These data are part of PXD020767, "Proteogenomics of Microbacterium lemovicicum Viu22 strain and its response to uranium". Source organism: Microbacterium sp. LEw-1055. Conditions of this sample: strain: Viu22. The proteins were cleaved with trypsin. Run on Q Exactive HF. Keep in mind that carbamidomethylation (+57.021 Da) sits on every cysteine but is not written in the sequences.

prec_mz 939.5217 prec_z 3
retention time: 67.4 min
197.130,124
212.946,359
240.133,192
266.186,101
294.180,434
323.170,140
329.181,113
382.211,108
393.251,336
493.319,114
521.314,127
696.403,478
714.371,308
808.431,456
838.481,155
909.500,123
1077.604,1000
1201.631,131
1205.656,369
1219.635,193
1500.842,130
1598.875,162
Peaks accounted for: 1077.604 is y11; 696.403 is y6; 808.431 is b9; 294.180 is internal PPV; 1205.656 is y13; 393.251 is internal PPVV; 1219.635 is b14; 240.133 is internal APA; 838.481 is y8; 1201.631 is b14-H2O; 1500.842 is y16; 197.130 is internal PV; 909.500 is y9; 266.186 is b3-H2O
Leading candidate: VLAHTASGAPAATAPPVVGAPAAAAPPVVER
Conf.: highly likely
Other contenders: none found
Modified residues: none
Share of listed intensity explained: 75%
Bond coverage: 8 of 30